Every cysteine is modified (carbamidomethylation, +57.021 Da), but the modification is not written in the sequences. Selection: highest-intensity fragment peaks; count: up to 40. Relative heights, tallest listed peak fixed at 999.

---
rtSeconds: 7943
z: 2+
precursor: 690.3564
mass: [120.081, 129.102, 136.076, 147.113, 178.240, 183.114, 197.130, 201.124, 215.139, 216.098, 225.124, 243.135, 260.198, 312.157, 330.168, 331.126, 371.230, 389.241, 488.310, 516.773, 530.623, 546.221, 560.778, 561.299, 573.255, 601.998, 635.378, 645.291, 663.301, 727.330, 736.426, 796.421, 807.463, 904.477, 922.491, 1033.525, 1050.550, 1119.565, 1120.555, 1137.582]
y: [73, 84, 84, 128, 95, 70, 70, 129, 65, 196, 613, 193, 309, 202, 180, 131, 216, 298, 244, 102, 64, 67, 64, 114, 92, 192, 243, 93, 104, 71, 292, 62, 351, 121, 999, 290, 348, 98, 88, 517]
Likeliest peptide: [+42.0106]-SLSQDATFVELK, probability 0.99
Chemical formula: C61H98N14O22; Mass error: +0.2 ppm; Explained intensity: 88%; Bonds covered: 10 of 11; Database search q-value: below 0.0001; Observed mass: 1378.698 Da; Order not fixed by the main ion series: S1-L2
Peak annotations: 922.49 y8, 225.12 b2-H2O, 1137.58 y10, 807.46 y7, 1050.55 y9, 260.20 y2, 389.24 y3, 736.43 y6, 1033.53 y9-NH3, 488.31 y4, 635.38 y5, 371.23 y3-H2O, 312.16 b3-H2O, 216.10 internal SQ, 243.14 b2, 330.17 b3, 331.13 internal SQD, 201.12 internal LS, 147.11 y1, 904.48 y8-H2O, 516.77 y9-H2O++, 1119.57 y10-H2O, 573.26 b5, 1120.56 y10-NH3, 129.10 y1-H2O, 120.08 F immonium, 727.33 b7-H2O, 183.11 internal LS-H2O, 215.14 a2, 560.78 y10-NH3++

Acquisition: The sample was sourced from Caenorhabditis elegans. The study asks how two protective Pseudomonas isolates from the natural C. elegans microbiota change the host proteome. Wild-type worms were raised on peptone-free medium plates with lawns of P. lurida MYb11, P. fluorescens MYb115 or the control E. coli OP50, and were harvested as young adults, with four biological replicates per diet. The sample: material: whole body; genotype: wild type; treatment: Escherichia coli OP50 (control); time: 12 h post L4 (young adult); medium: peptone-free medium plates. Protease: trypsin. Spectra were acquired by HCD fragmentation; the instrument was Orbitrap Fusion Lumos.